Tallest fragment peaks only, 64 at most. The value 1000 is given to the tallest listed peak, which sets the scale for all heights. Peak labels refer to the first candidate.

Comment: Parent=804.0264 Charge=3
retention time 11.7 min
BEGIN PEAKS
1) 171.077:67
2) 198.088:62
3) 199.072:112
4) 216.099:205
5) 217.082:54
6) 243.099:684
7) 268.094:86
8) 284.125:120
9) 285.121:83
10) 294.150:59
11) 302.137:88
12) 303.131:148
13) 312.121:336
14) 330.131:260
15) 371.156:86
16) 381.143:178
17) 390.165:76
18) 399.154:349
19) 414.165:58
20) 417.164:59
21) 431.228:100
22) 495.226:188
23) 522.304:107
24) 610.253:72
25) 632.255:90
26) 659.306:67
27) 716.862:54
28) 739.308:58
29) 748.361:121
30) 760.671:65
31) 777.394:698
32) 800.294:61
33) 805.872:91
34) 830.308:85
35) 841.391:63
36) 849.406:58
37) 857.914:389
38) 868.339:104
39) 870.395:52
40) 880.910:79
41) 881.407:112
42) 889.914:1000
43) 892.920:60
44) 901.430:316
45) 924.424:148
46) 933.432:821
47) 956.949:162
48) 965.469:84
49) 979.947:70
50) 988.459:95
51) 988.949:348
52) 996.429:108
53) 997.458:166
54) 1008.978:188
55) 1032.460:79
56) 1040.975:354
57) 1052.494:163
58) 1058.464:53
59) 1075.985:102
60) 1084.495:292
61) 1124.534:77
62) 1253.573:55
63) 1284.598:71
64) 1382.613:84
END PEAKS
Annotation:
int(SQ-H2O) 198.09
int(ES-H2O) 199.07
int(SQ) 216.10
int(ES) 217.08
b2 243.10
int(PAD) 284.13
int(SSQ-H2O) 285.12
y2 294.15
a3 302.14
int(SSQ) 303.13
b3-H2O 312.12
b3 330.13
int(SPAD) 371.16
int(SSQS) 390.17
b4-H2O 399.15
b4 417.16
y4-CH4SO 431.23
y4 495.23
y5 610.25
b6 632.26
y12^2+ 748.36
y13^2+ 805.87
y14^2+ 841.39
y15-CH4SO^2+ 857.91
y7 868.34
y15-H2O^2+ 880.91
y15-NH3^2+ 881.41
y15^2+ 889.91
y16-CH4SO^2+ 901.43
y16-H2O^2+ 924.42
y16^2+ 933.43
y17-H2O^2+ 988.46
y17-NH3^2+ 988.95
y8 996.43
y17^2+ 997.46
y18-CH4SO^2+ 1008.98
y18-NH3^2+ 1032.46
y18^2+ 1040.98
y19-CH4SO^2+ 1052.49
y19-NH3^2+ 1075.99
y19^2+ 1084.50
y9 1124.53
y10 1253.57
y11 1382.61
ID: [Acetyl]-AESSQSPADLEEKKEEDSNM[Oxidation]K
Match confidence: confident
Theoretical neutral mass: 2409.0489 Da
Explained intensity: 80%
Bond coverage: 16 of 20
Source protein: Ubl carboxyl-terminal hydrolase 18 (USP18, Q9UMW8)
Position in protein: 17-37
Taxon: Homo sapiens
Neutral mass: 2409.057 Da
Order not shown by the fragments: A1-E2, S18-N19, M20-K21

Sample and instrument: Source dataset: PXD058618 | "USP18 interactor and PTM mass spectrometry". Species of origin: Homo sapiens. Recorded for this sample: strain: HEK293T; material: cells (immunoprecipitate gel band); extract: anti-FLAG immunoprecipitation. Peptides were produced with trypsin as the protease. Setup: Q Exactive HF, HCD.